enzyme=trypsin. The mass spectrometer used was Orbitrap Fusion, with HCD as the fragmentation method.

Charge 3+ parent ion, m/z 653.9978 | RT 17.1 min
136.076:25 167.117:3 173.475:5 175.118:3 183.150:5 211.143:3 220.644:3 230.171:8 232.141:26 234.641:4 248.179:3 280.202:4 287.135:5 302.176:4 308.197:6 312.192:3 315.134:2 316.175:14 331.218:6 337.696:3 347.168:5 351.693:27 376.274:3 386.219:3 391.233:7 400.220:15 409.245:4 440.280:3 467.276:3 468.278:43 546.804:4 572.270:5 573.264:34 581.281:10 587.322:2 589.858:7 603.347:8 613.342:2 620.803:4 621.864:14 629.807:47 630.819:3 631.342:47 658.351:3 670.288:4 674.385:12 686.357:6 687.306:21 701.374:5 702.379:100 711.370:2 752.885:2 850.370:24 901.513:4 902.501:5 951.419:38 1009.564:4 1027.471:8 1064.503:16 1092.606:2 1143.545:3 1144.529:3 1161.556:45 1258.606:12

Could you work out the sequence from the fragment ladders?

Precursor (3+) at m/z 653.9978: neutral mass 1958.972 Da.

The y-ion series, read from the C-terminus, with a start of 19.018 (water plus a proton):
y1 175.118: +156.100 = R
y2 232.141: +57.023 = G
y3 347.168: +115.027 = D
y5 573.264: +226.096 = maybe E + P; order not shown
y6 687.306: +114.042 = N
y7 850.370: +163.064 = Y
y8 951.419: +101.049 = T
y9 1064.503: +113.084 = L/I
y10 1161.556: +97.053 = P
y11 1258.606: +97.050 = P
Last y -> MH+ (whole peptide): 701.37 = a gap, left open

The b ladder begins at 1.007 (a proton) and is read from the N-terminus:
b1 331.218: +330.211 = T with the terminal +229.16
b2 468.278: +137.060 = H
b3 631.342: +163.064 = Y
b4 702.379: +71.037 = A
b(n) 1009.564: +307.185 = a gap, left open

So far the sequence reads [TMT6plex]-THYAPPLTYN[gap 226.096]DGR, with masses in place of the unread parts. I and L are not distinguished.

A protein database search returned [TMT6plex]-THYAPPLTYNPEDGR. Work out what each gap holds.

PE accounts for the 226.096 gap (calc. 226.095).
Total: 1958.969 Da calculated, 1958.972 Da from the precursor.

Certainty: 99%
Fragment annotation: y(1)+ 175.118, y(2)+ 232.141, y(3)+ 347.168, y(5)+ 573.264, y(5)++ 287.135, y(6)+ 687.306, y(7)+ 850.370, y(8)+ 951.419, y(9)+ 1064.503, y(10)+ 1161.556, y(10)++ 581.281, y(11)+ 1258.606, y(11)++ 629.807, b(1)+ 331.218, b(2)+ 468.278, b(2)++ 234.641, b(3)+ 631.342, b(3)++ 316.175, b(4)+ 702.379, b(4)++ 351.693, b(5)++ 400.220, b(7)+ 1009.564, y(10)-H2O+ 1143.545, y(10)-NH3+ 1144.529, y(10)-H2O++ 572.270, y(11)-H2O++ 620.803, b(8)-H2O+ 1092.606, b(8)-H2O++ 546.804, a(2)+ 440.280, a(3)+ 603.347, a(4)+ 674.385, int PL-CO 183.150, int PL 211.143, int PPL 308.197, int PLT 312.192, int PPLT 409.245, imm(Y) 136.076, cleaved tag 230.171